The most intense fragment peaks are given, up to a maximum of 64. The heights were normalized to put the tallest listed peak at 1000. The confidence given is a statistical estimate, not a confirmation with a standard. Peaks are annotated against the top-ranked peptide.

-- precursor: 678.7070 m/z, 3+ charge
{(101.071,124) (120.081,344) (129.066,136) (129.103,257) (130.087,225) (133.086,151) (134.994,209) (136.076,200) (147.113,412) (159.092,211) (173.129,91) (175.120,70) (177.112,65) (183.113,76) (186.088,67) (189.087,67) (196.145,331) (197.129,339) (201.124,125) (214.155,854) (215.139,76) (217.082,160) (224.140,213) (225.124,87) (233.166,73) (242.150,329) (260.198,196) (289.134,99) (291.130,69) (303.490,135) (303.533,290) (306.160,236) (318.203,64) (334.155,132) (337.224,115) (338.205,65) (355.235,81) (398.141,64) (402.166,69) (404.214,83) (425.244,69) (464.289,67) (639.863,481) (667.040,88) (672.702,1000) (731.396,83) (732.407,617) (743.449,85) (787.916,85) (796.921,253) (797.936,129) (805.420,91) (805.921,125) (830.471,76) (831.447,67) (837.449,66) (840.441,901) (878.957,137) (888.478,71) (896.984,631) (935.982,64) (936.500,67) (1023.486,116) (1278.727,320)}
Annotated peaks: 101.071 is a1; 120.081 is F immonium; 129.103 is y1-H2O; 130.087 is y1-NH3; 136.076 is Y immonium; 147.113 is y1; 173.129 is LS-CO internal; 183.113 is LS-H2O internal; 186.088 is GQ internal; 189.087 is SE-CO internal; 201.124 is LS internal; 214.155 is a2; 217.082 is SE internal; 224.140 is b2-H2O; 225.124 is b2-NH3; 242.150 is b2; 260.198 is y2; 337.224 is b3-H2O; 338.205 is b3-NH3; 355.235 is b3; 402.166 is SEGQ internal; 425.244 is b4-NH3; 464.289 is y4; 639.863 is y11^2; 672.702 is parent-H2O^3; 732.407 is y13^2; 787.916 is y14-H2O^2; 796.921 is y14^2; 805.420 is b15-H2O^2; 805.921 is b15-NH3^2; 831.447 is y15-H2O^2; 840.441 is y15^2; 878.957 is b16-H2O^2; 888.478 is y16-NH3^2; 896.984 is y16^2; 935.982 is b17-NH3^2; 1278.727 is y11
First choice: QILSEGQPAVDRYLGFLK
Posterior probability: 90%
PTMs: none; Mass error: +2.3 ppm; Explained intensity: 72%; Protein match: Oligopeptidase F (pepF, A0ABT6TJ53); Position in protein: 537-554; Observed mass: 2033.099 Da; Residues the ladder does not order: Q1-I2, G6-Q7, P8-L14, G15-F16

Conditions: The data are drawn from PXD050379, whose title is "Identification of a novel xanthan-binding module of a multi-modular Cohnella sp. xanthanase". The sample analysed here came from Cohnella sp. Sample details: strain: 56 VKM B-36720; genome: JAZDQE000000000; material: culture supernatant (secretome); extract: in-gel tryptic digest. Enzymatic digestion was performed using trypsin. Spectra from Q Exactive HF, fragmentation method HCD.